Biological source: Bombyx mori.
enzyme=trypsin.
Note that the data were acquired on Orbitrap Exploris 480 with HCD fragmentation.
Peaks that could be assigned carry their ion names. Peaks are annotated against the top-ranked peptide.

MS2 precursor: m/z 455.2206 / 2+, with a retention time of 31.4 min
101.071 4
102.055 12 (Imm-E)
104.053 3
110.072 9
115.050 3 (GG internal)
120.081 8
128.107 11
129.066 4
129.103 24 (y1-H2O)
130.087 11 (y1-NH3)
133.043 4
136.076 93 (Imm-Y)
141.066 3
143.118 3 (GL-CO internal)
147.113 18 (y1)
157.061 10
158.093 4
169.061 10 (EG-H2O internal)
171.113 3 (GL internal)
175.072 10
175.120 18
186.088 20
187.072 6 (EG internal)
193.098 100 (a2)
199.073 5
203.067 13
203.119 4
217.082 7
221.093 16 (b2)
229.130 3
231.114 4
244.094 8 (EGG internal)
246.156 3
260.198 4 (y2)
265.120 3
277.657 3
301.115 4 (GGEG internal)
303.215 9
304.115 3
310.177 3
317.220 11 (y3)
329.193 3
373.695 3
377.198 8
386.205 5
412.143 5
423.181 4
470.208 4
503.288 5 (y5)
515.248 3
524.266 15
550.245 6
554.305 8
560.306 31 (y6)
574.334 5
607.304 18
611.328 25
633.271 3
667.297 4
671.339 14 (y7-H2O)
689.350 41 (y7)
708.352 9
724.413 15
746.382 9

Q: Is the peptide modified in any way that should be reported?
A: No modifications to list.

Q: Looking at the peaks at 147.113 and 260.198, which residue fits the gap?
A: Between the peaks lies a gap of 113.085, matching leucine or isoleucine (L/I), for which the residue mass is 113.084.

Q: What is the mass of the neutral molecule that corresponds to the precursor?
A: Mass (neutral) 908.427 Da, computed as (m/z − 1.00728) × 2.

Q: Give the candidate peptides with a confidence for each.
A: GYEGGEGLK
Match probability: 99%
Other candidates: none
Looks chimeric with: GQIGPQGPR (2+, m/z 455.25): 175.120 is y1; 186.088 is b2; 329.193 is y3; 554.305 is y5; 611.328 is y6; 724.413 is y7